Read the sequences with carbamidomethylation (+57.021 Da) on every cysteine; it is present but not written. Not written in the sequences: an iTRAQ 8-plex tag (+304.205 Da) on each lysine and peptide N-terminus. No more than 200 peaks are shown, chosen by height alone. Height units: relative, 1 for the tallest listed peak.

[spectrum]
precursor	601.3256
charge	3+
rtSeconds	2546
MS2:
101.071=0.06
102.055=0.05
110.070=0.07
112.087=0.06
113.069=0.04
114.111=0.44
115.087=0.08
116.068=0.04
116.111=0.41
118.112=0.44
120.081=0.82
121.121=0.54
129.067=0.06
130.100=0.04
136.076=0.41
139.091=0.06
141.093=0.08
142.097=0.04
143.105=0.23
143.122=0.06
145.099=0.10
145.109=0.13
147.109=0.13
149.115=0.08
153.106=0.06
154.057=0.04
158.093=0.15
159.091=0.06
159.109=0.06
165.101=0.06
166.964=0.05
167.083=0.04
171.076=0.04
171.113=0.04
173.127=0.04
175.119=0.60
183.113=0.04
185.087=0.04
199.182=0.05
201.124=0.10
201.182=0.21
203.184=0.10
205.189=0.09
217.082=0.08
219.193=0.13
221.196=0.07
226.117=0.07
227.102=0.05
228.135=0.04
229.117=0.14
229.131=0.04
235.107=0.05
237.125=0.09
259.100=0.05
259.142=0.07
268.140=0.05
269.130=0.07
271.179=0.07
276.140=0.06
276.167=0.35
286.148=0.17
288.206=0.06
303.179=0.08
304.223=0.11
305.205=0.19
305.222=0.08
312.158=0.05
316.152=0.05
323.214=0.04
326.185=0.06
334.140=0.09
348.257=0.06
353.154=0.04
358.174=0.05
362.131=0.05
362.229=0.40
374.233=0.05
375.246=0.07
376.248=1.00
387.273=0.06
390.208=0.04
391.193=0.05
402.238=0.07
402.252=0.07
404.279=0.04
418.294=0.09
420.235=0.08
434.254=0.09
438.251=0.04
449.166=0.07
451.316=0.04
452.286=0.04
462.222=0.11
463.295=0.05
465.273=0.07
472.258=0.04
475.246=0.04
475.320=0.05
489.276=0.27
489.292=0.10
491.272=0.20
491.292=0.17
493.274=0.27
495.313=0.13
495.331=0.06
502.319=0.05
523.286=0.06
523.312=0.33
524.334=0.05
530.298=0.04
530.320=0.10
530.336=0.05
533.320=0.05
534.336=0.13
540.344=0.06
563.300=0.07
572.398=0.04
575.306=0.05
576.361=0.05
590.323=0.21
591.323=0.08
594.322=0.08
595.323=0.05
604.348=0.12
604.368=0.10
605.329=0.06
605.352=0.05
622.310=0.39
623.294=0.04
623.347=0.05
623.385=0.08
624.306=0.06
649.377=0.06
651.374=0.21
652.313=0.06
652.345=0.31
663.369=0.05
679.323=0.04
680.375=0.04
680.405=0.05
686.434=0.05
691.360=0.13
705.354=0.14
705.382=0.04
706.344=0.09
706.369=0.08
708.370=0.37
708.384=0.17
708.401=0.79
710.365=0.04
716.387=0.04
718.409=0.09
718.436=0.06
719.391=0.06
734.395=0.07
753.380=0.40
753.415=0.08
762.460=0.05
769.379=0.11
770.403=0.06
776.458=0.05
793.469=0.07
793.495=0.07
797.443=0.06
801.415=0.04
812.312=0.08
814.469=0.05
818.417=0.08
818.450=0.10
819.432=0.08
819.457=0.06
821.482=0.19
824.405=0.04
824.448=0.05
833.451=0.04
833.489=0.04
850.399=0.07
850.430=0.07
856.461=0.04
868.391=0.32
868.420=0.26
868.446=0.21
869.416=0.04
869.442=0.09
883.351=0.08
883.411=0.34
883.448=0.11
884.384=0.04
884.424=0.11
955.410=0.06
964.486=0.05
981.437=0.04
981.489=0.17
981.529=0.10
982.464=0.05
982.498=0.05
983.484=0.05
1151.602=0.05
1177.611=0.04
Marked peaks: y1 = 175.119, y2 = 303.179, y3 = 402.252, y4 = 489.276, y5 = 652.345, y6 = 753.380, y7 = 868.420, y8 = 981.489, y10 = 1151.602, b1 = 376.248, b2 = 523.312, b3 = 651.374, b4 = 708.401, b5 = 821.482, y1-NH3 = 158.093, y2-NH3 = 286.148, y4-NH3 = 472.258, y7-H2O = 850.399, y8-NH3 = 964.486, y12-NH3^2+ = 705.354, b4-NH3 = 691.360, a1 = 348.257, a2 = 495.331, a3 = 623.385, a4 = 680.405, Q immonium = 101.071, R-NH3 immonium = 112.087, Y immonium = 136.076, reporter = 114.111, reporter = 116.111, reporter = 118.112, reporter = 121.121, y8 iso1 = 982.498
First choice: AFQGLLDTYSVQR, probability 99%
Precursor mass error: -7.1 ppm; Share of listed intensity explained: 36%; Protein's organism: Felis catus

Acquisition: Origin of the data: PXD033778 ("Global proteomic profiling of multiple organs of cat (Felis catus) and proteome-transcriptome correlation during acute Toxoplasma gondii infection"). Taxonomy: Felis catus. Conditions of this sample: time: 7 days post-infection. Protein cleavage by trypsin. The mass spectrometer used for acquisition was TripleTOF 5600.